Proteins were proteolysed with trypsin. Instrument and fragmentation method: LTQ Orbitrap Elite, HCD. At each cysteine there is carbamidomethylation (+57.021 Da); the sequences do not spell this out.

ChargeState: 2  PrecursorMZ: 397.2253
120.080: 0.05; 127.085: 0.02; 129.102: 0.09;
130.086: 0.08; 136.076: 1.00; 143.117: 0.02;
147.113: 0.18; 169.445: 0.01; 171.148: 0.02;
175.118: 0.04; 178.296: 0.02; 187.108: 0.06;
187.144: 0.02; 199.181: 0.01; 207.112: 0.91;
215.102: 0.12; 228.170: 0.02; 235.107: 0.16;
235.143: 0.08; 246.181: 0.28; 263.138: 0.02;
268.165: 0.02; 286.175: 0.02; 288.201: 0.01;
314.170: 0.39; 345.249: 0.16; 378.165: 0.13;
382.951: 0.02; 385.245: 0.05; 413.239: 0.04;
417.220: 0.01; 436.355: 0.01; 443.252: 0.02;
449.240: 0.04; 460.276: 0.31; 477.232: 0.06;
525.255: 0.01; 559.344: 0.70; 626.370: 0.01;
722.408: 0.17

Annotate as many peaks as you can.
147.113 = y1 | 246.181 = y2 | 345.249 = y3 | 460.276 = y4 | 559.344 = y5 | 722.408 = y6 | 235.107 = b2 | 129.102 = y1-18 | 130.086 = y1-17 | 228.170 = y2-18 | 443.252 = y4-17 | 207.112 = a2 | 187.108 = int. VD-28 | 215.102 = int. VD | 235.143 = int. YV-28 | 263.138 = int. YV | 314.170 = int. VDV | 378.165 = int. YVD | 413.239 = int. VDVV | 477.232 = int. YVDV | 136.076 = imm Y

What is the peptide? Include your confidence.
- AYVDVVK [firm]

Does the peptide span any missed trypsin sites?
Zero missed sites.

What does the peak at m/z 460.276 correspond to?
The ion observed at m/z 460.276 is y4. It represents the last 4 residues (DVVK), charge 1+.